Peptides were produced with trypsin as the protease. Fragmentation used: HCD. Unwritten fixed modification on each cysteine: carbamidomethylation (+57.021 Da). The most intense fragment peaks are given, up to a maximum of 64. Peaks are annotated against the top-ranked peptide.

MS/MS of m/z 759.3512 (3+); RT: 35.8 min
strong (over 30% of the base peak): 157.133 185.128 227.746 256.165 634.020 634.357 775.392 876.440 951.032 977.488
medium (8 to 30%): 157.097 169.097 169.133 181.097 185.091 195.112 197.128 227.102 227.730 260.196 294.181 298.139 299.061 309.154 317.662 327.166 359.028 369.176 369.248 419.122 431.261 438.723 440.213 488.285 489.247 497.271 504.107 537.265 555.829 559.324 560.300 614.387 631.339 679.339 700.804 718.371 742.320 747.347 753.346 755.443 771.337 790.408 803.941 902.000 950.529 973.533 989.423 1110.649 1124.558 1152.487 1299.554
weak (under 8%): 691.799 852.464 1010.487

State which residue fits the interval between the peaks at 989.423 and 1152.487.
The difference is 163.064, which corresponds to tyrosine (Y), residue mass 163.063.

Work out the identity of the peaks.
- y2, 260.196
- y4, 431.261
- y5, 560.300
- y6, 631.339
- y7, 718.371
- y8, 775.392
- y9, 876.440
- y9++, 438.723
- y10, 977.488
- y10++, 489.247
- y11, 1124.558
- b2, 185.128
- b3, 256.165
- b4, 369.248
- b9, 989.423
- b10, 1152.487
- b11, 1299.554
- a2, 157.133
- p-H2O+++, 753.346
- internal CEE, 419.122

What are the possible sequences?
ALALDSCEEYFTTGSAEGNIK (99%)

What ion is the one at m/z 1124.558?
Peak at m/z 1124.558, assigned y11: the last 11 residues (FTTGSAEGNIK), charge 1+.

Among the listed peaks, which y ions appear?
y2, y4, y5, y6, y7, y8, y9, y10 and y11.

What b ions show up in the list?
b2, b3, b4, b9, b10 and b11.